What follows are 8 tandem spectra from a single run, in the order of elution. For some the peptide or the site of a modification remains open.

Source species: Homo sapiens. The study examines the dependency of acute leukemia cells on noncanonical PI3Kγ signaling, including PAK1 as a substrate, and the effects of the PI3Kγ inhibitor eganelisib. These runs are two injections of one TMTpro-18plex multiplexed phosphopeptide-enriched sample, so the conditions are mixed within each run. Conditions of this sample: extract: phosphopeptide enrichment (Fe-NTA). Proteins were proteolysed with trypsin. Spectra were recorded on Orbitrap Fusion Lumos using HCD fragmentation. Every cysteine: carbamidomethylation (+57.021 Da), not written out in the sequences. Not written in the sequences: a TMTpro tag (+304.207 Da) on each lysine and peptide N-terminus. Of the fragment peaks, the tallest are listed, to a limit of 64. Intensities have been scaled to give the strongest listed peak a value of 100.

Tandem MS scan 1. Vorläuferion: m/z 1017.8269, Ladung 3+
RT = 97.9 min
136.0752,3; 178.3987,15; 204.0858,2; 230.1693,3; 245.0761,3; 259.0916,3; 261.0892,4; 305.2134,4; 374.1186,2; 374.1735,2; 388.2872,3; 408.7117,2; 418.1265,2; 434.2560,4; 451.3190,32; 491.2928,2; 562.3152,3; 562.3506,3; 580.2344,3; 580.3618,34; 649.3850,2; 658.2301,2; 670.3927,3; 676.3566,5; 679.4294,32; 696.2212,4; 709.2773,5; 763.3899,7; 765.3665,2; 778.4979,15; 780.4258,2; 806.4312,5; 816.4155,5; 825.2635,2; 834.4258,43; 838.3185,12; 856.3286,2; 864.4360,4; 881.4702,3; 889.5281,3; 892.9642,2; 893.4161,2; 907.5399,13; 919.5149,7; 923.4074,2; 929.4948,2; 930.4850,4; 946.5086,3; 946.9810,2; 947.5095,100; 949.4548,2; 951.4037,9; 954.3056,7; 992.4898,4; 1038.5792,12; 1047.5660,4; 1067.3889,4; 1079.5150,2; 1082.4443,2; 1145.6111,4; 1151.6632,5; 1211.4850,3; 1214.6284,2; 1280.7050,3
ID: EQNSALPTS[+79.9663]SQDEELMEVVEK, probability 55% / EQNSALPTSS[+79.9663]QDEELMEVVEK, probability 40%
Localization is not certain.
Fragment annotation (best match): b(6) at 947.5095, b(5) at 834.4258, y(2) at 580.3618, y(1) at 451.3190, y(3) at 679.4294, y(4) at 778.4979, y(5) at 907.5399, y(6) at 1038.5792, b(4) at 763.3899, a(6) at 919.5149, y(7) at 1151.6632, a(5) at 806.4312, b(5)-H2O at 816.4155, b(3) at 676.3566, b(1) at 434.2560, b(8) at 1145.6111, whole tag at 305.2134, b(6)-NH3 at 930.4850, int(PTS[+79.9663]SQD) at 696.2212, int(ME) at 261.0892, y(2)-H2O at 562.3506, int(DE) at 245.0761, y(5)-H2O at 889.5281, int(EE) at 259.0916, y(8) at 1280.7050, b(2) at 562.3152, int(DEE) at 374.1186, b(6)-H2O at 929.4948, int(ELM) at 374.1735, b(9)-H3PO4 at 1214.6284

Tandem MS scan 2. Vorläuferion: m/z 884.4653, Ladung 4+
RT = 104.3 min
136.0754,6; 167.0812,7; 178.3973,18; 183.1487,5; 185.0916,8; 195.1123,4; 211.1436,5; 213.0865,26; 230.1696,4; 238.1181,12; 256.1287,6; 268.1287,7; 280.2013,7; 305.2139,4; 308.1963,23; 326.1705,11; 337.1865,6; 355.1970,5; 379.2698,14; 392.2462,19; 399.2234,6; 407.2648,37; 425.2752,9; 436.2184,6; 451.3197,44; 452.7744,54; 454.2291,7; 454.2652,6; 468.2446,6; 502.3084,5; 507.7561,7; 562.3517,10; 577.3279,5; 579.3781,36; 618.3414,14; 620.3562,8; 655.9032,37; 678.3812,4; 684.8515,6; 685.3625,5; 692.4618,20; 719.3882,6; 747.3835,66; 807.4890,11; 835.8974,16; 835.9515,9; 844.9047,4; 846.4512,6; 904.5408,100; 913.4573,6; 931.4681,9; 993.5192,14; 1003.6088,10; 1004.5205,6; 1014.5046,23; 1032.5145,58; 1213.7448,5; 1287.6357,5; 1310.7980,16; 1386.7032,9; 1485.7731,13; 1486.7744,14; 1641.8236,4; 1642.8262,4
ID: SPEEPSTPGTVVSS[+79.9663]PSISTPPIVPDIQK, probability 40% / SPEEPSTPGTVVSSPSIS[+79.9663]TPPIVPDIQK, probability 20% / SPEEPSTPGTVVSSPSIST[+79.9663]PPIVPDIQK, probability 20% / SPEEPSTPGTVVS[+79.9663]SPSISTPPIVPDIQK, probability 10%
Localization is not certain.
Fragment annotation (best match): y(5) at 904.5408, b(4) at 747.3835, b(7) at 1032.5145, y(5)²⁺ at 452.7744, y(1) at 451.3197, y(9)²⁺ at 655.9032, int(PPIV) at 407.2648, y(2) at 579.3781, int(PD) at 213.0865, int(PPI) at 308.1963, b(7)-H2O at 1014.5046, y(3) at 692.4618, b(1) at 392.2462, y(9) at 1310.7980, b(12) M+1 at 1486.7744, b(3) at 618.3414, b(12) at 1485.7731, int(TPG-H2O) at 238.1181, int(PDI) at 326.1705, y(4) at 807.4890, y(6) at 1003.6088, y(2)-NH3 at 562.3517, b(6) at 931.4681, b(11) at 1386.7032, int(PS) at 185.0916, int(PS-H2O) at 167.0812, int(PDIQ) at 454.2291, b(6)-H2O at 913.4573, int(PGTVV) at 454.2652, int(TPG) at 256.1287, int(ISTP) at 399.2234, a(7) at 1004.5205, a(4) at 719.3882, int(PI) at 211.1436, b(10) at 1287.6357, y(6)²⁺ at 502.3084, y(8) at 1213.7448, int(PGTV) at 355.1970, int(PI-CO) at 183.1487, b(14)-H3PO4 M+1 at 1642.8262, whole tag at 305.2139, int(PP) at 195.1123, b(14)-H3PO4 at 1641.8236

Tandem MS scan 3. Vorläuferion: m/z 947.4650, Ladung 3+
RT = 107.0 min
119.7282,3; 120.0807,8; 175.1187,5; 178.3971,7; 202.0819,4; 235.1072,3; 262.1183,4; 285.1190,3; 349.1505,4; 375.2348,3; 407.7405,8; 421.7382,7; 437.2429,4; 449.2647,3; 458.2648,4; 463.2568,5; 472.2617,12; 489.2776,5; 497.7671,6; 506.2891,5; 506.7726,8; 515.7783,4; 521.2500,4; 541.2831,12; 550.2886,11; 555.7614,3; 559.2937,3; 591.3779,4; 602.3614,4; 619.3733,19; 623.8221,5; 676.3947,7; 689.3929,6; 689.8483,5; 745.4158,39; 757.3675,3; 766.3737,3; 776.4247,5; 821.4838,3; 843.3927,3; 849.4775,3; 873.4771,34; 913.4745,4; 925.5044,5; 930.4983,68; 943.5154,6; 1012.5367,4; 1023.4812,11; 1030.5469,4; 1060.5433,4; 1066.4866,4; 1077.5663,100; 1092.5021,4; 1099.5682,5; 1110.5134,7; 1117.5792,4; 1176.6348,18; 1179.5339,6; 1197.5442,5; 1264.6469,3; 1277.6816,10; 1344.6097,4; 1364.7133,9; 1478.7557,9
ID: GSGLGS[+79.9663]PTSSFNSTVFGPSSLNSLR, probability 99%
Mods: phosphorylation on S6; Formula: C113[13C]7H192N31[15N]2O44P; Bond coverage: 18 of 24; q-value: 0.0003; Order not fixed by the main ion series: G1-S2, P7-F11, S23-L24
Fragment annotation: y(10) at 1077.5663, y(9) at 930.4983, b(6)-H3PO4 at 745.4158, y(8) at 873.4771, b(4) at 619.3733, y(11) at 1176.6348, b(8)-H2O at 1023.4812, y(12) at 1277.6816, y(13) at 1364.7133, y(14) at 1478.7557, F immonium at 120.0807, b(9)-H2O at 1110.5134, b(5) at 676.3947, b(8)-H3PO4 at 943.5154, y(6) at 689.3929, y(4) at 489.2776, y(1) at 175.1187, y(7) at 776.4247, b(10)-H2O at 1197.5442, b(3) at 506.2891, int(FN) at 262.1183, y(10)-NH3 at 1060.5433, a(4) at 591.3779, b(10)-H3PO4 at 1117.5792, b(11)-H2O at 1344.6097, y(8)²⁺ at 437.2429, b(9)-H3PO4 at 1030.5469, y(5) at 602.3614, int(SFN) at 349.1505, y(9)-NH3 at 913.4745, int(NS) at 202.0819, b(11)-H3PO4 at 1264.6469, y(3) at 375.2348, b(2) at 449.2647, int(SF) at 235.1072, b(6) at 843.3927

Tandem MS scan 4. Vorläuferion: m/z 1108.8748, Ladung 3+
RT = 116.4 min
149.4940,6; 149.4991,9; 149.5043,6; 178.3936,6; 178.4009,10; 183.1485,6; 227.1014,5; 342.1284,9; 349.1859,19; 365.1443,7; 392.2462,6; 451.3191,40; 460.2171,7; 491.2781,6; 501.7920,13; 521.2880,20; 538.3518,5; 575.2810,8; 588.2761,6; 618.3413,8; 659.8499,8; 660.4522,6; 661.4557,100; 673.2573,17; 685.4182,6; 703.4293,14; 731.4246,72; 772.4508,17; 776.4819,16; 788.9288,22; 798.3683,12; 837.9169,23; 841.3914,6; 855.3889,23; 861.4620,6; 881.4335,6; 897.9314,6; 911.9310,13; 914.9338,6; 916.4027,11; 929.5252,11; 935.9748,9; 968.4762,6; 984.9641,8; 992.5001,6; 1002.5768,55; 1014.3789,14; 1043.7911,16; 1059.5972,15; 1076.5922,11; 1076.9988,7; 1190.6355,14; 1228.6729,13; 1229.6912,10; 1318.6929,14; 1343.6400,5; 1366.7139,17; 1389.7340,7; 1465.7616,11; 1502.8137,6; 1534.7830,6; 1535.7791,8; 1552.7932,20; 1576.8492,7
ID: SEPLPTFNQFSPIS[+79.9663]S[+79.9663]PEPEDPIK, probability 95%
Mods: phosphorylation on S14 and phosphorylation on S15; Formula: C132[13C]14H226N28[15N]4O51P2; Bond coverage: 15 of 22; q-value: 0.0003; Order not fixed by the main ion series: P5-T6, P12-S15, P16-E17, P18-E19, P21-I22
Fragment annotation: y(3) at 661.4557, b(4) at 731.4246, y(6) at 1002.5768, y(1) at 451.3191, y(12)-H3PO4²⁺ at 837.9169, b(2) at 521.2880, b(11) at 1552.7932, y(4) at 776.4819, b(8) at 1190.6355, a(4) at 703.4293, b(9) at 1318.6929, y(6)²⁺ at 501.7920, y(8) at 1228.6729, b(7) at 1076.5922, b(10) at 1465.7616, b(6) at 929.5252, int(PED) at 342.1284, b(11)-NH3 at 1535.7791, b(3) at 618.3413, int(PTFN) at 460.2171, int(PTFNQ) at 588.2761, b(1) at 392.2462, y(13)-H3PO4²⁺ at 881.4335, b(11)-H2O at 1534.7830, int(EP) at 227.1014

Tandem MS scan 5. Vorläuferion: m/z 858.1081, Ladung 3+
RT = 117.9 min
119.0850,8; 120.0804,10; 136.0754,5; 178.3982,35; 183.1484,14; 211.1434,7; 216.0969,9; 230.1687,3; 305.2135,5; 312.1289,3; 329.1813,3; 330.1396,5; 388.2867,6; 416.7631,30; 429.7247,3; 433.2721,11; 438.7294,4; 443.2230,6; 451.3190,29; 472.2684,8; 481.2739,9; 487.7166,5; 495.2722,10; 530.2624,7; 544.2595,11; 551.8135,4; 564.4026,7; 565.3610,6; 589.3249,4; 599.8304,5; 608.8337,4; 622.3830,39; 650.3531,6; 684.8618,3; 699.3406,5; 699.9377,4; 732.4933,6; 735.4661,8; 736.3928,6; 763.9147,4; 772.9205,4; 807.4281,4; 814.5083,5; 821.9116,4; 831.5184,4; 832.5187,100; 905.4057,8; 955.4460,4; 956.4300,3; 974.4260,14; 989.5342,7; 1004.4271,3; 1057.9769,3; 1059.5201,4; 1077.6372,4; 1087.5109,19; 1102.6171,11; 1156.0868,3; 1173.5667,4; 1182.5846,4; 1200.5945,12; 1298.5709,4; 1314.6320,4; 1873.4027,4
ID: QSS[+79.9663]FAS[+79.9663]LLNTNIPIGNK, probability 55% / QS[+79.9663]SFAS[+79.9663]LLNTNIPIGNK, probability 40%
Localization is not certain.
Fragment annotation (best match): y(5) at 832.5187, y(3) at 622.3830, y(5)²⁺ at 416.7631, y(1) at 451.3190, b(7)-H3PO4 at 1087.5109, int(IP-CO) at 183.1484, b(6)-H3PO4 at 974.4260, b(8)-H3PO4 at 1200.5945, b(1) at 433.2721, F immonium at 120.0804, int(NT) at 216.0969, y(4) at 735.4661, b(5) at 905.4057, int(IP) at 211.1434, y(2) at 565.3610, b(4)-H3PO4 at 736.3928, int(LNTN) at 443.2230, whole tag at 305.2135, int(NTN) at 330.1396, b(3)-H3PO4 at 589.3249, b(5)-H3PO4 at 807.4281, b(8) at 1298.5709, b(9)-H3PO4 at 1314.6320, int(LNT) at 329.1813, int(NTN-H2O) at 312.1289

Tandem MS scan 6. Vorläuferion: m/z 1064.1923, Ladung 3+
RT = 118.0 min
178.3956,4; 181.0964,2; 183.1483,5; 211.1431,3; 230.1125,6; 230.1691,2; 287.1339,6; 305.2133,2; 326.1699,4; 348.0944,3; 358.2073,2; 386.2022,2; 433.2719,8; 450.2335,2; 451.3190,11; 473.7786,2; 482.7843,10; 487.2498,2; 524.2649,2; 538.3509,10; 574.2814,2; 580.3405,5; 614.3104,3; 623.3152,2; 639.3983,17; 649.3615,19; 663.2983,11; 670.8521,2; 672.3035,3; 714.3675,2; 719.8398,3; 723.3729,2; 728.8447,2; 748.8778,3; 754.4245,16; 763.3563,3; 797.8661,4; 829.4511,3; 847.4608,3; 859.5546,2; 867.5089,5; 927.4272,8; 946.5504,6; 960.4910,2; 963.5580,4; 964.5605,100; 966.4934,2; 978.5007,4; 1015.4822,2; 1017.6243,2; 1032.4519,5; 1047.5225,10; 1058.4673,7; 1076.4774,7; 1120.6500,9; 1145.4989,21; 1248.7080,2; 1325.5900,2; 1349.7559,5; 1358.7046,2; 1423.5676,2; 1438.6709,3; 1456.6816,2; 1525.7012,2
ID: QFS[+79.9663]PTMS[+79.9663]PTLSSITQGVPLDTSK, probability 98%
Mods: phosphorylation on S3 and phosphorylation on S7; Formula: C121[13C]14H224N28[15N]4O49P2S; Bond coverage: 12 of 22; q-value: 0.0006; Order not fixed by the main ion series: S3-M6, S7-I13, G16-V17
Fragment annotation: y(6) at 964.5605, b(7)-H3PO4 at 1145.4989, b(3)-H3PO4 at 649.3615, y(3) at 639.3983, y(4) at 754.4245, y(1) at 451.3190, y(2) at 538.3509, y(6)²⁺ at 482.7843, y(8) at 1120.6500, b(1) at 433.2719, b(5)-H2O at 927.4272, b(6) at 1076.4774, b(6)-H2O at 1058.4673, int(TQ) at 230.1125, int(TQG) at 287.1339, y(6)-H2O at 946.5504, int(PL-CO) at 183.1483, b(2) at 580.3405, y(5) at 867.5089, y(10) at 1349.7559, b(6)-H3PO4 at 978.5007, int(PLD) at 326.1699, int(PL) at 211.1431, b(5)-H3PO4 at 847.4608, whole tag at 305.2133, b(10)-H3PO4 at 1456.6816, int(TQGV) at 386.2022, y(9) at 1248.7080, y(6)-H2O²⁺ at 473.7786, b(9)-H2O at 1423.5676

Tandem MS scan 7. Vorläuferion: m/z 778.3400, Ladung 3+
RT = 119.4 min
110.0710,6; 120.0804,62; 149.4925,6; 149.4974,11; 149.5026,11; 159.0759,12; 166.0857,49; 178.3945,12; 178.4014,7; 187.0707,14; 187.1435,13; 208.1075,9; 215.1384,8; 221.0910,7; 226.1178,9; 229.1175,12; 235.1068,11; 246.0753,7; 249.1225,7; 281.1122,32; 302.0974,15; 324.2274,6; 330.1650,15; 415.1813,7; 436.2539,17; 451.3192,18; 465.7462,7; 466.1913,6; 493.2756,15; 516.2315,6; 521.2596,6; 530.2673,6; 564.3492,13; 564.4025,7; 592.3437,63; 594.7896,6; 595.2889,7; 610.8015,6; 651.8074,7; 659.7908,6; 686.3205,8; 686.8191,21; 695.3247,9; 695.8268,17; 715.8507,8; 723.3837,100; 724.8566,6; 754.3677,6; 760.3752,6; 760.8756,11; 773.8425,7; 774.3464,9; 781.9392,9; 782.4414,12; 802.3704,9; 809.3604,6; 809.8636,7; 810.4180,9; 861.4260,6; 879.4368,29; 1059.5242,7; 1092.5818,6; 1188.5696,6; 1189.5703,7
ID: MGVMSS[+79.9663]PTENSFTLDADF, probability 80% / MGVMSSPTENS[+79.9663]FTLDADF, probability 5%
Localization is not certain.
Fragment annotation (best match): b(4) at 723.3837, b(3) at 592.3437, F immonium at 120.0804, y(1) at 166.0857, y(2) at 281.1122, b(6)-H3PO4 at 879.4368, b(1) at 436.2539, b(2) at 493.2756, int(TLD) at 330.1650, int(DAD) at 302.0974, int(DA) at 187.0707, int(TL-CO) at 187.1435, a(3) at 564.3492, int(LD) at 229.1175, int(DA-CO) at 159.0759, int(SF) at 235.1068, b(5) at 810.4180, int(TL) at 215.1384, int(LDAD) at 415.1813, int(FT) at 249.1225

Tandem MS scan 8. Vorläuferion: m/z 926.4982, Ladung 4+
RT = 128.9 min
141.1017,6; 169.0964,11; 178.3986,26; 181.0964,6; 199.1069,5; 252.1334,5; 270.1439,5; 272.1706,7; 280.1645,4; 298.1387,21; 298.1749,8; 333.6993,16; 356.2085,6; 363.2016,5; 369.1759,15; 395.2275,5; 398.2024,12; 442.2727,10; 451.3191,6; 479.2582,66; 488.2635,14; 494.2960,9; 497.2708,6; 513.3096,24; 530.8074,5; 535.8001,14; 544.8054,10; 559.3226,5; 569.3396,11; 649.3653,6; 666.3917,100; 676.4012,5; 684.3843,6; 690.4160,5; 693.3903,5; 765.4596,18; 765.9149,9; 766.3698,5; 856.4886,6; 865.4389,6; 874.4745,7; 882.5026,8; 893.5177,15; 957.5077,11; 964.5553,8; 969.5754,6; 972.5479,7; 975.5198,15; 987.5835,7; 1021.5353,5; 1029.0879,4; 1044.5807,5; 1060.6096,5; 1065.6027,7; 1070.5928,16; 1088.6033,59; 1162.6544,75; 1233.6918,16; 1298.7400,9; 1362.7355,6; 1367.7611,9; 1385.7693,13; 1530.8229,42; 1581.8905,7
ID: HAPTYTIPLSPVLS[+79.9663]PTLPAEAPTAQVPPSLPR, probability 95%
Mods: phosphorylation on S14; Formula: C161[13C]7H270N39[15N]2O50P; Bond coverage: 20 of 31; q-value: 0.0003; Order not fixed by the main ion series: P3-T4, P8-L9, P11-V12, L13-L17, P18-A19, P28-L30, P31-R32
Fragment annotation: y(6) at 666.3917, y(11) at 1162.6544, b(6)-H2O²⁺ at 479.2582, b(7) at 1088.6033, y(15) at 1530.8229, b(2) at 513.3096, int(PAE) at 298.1387, y(7) at 765.4596, b(7)-H2O at 1070.5928, y(6)²⁺ at 333.6993, y(12) at 1233.6918, y(8) at 893.5177, int(PAEA) at 369.1759, b(6) at 975.5198, b(6)²⁺ at 488.2635, b(7)-H2O²⁺ at 535.8001, b(10) at 1385.7693, int(PTAQ) at 398.2024, y(5) at 569.3396, int(AP) at 169.0964, b(6)-H2O at 957.5077, b(7)²⁺ at 544.8054, b(1) at 442.2727, b(10)-H2O at 1367.7611, int(PLSPV) at 494.2960, b(9) at 1298.7400, y(15)²⁺ at 765.9149, y(9) at 964.5553, b(14)-H3PO4²⁺ at 882.5026, int(PLS) at 298.1749, y(10) at 1065.6027, b(12) at 1581.8905, y(2) at 272.1706, b(5) at 874.4745, y(13) at 1362.7355, int(PT-H2O) at 181.0964, int(PTAQV) at 497.2708, b(10)-H2O²⁺ at 684.3843, int(AP-CO) at 141.1017, b(4)²⁺ at 356.2085, y(6)-NH3 at 649.3653, b(16)-H2O²⁺ at 1021.5353, int(PT) at 199.1069, a(7) at 1060.6096, b(10)²⁺ at 693.3903, int(APT) at 270.1439, int(APT-H2O) at 252.1334, int(PLSP) at 395.2275, int(PLS-H2O) at 280.1645